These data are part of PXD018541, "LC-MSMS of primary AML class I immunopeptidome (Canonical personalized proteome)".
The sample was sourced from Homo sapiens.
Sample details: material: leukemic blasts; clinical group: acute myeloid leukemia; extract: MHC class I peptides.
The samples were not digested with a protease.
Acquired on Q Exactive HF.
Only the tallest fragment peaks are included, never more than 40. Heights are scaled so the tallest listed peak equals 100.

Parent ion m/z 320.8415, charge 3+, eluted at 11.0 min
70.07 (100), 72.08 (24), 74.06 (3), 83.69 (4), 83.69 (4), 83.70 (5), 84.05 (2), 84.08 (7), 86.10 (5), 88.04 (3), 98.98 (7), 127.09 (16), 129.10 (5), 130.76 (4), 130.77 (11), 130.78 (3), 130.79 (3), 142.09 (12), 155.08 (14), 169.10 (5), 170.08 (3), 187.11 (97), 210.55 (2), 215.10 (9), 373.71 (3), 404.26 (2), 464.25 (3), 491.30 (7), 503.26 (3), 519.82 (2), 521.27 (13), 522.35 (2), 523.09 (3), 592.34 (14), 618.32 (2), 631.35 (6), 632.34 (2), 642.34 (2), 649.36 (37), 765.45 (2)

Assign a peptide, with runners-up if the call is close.
#1 DVPGTSTRK (99%)

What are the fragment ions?
70.07 [immonium P]; 72.08 [immonium V]; 74.06 [y1++]; 84.08 [immonium K-NH3]; 88.04 [a1+]; 127.09 [int PG-CO]; 129.10 [y1-H2O+]; 155.08 [int PG]; 187.11 [a2+]; 215.10 [b2+]; 373.71 [y7++]; 404.26 [y3+]; 491.30 [y4+]; 592.34 [y5+]; 631.35 [y6-H2O+]; 632.34 [y6-NH3+]; 649.36 [y6+]

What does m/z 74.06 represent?
The peak at m/z 74.06 belongs to y1++, i.e. the last residue (K), charge 2+.

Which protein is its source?
PH-interacting protein (PHIP, Q8WWQ0), residues 1291 to 1299.

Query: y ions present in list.
y1, y3, y4, y5, y6 and y7.